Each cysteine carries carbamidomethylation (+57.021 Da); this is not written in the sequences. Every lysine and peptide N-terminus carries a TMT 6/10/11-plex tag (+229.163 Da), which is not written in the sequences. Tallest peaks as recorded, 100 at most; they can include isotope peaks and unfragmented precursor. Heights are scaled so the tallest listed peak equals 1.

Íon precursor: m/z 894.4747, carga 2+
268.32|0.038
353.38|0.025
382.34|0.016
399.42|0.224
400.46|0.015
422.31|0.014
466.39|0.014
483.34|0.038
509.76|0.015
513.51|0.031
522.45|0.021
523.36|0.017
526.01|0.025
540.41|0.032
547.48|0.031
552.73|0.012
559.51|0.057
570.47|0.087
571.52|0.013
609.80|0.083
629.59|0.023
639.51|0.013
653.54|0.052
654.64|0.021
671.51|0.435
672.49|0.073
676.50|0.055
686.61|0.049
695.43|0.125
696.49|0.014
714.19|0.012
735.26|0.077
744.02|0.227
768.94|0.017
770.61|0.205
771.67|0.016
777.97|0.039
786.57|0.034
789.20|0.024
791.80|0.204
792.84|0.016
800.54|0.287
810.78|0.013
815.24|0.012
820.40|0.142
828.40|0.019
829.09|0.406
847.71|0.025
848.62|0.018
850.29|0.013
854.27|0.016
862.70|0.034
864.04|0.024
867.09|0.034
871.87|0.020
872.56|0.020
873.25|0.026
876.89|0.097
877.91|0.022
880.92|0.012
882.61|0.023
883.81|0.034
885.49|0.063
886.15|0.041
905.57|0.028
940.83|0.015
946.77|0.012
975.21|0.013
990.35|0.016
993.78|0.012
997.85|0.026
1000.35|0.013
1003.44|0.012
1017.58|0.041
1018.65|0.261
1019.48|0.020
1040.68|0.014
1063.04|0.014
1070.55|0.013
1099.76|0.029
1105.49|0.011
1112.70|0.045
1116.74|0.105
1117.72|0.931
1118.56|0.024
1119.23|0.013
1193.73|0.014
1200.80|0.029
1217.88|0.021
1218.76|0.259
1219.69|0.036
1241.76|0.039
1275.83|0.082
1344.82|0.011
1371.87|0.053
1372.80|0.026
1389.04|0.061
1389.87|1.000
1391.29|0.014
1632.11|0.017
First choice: AM(ox)VEN(deam)GGLVTGNPLGI, probability 0.99
Modifications: oxidation on M2 and deamidation on N5
Molecular formula: C74[13C]4H131N18[15N]O26S
Calculated monoisotopic mass: 1786.9338 Da
Precursor mass error: +0.6 ppm
Cleavages seen: 9 of 15
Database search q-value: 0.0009
Source protein: Very long-chain specific acyl-CoA dehydrogenase, mitochondrial (Acadvl, P50544)
Residues: 641-656
Residues the ladder does not order: A1-V3, P13-I16
Peaks accounted for:
399.42	y4
400.46	y4 13C
513.51	y5
547.48	b3
570.47	y6
571.52	y6 13C
653.54	y7-H2O
654.64	y7-H2O 13C
671.51	y7
672.49	y7 13C
676.50	b4
770.61	y8
771.67	y8 13C
820.40	a6
883.81	y9
905.57	b7
997.85	y11
1018.65	b8
1019.48	b8 13C
1099.76	b9-H2O
1112.70	y12
1117.72	b9
1118.56	b9 13C
1200.80	b10-H2O
1218.76	b10
1219.69	b10 13C
1241.76	y13
1275.83	b11
1371.87	b12-H2O
1389.87	b12

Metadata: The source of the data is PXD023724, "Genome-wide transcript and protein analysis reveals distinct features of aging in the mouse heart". The analysed material came from Mus musculus. Sample conditions: strain: Diversity Outbred; material: heart; mixed in run: 10 mice of ages 6, 12 and 18 months, both sexes. The proteins were cleaved with trypsin. Data were collected with CID fragmentation on Orbitrap Fusion. Expect fragment mass errors of up to 0.5 m/z.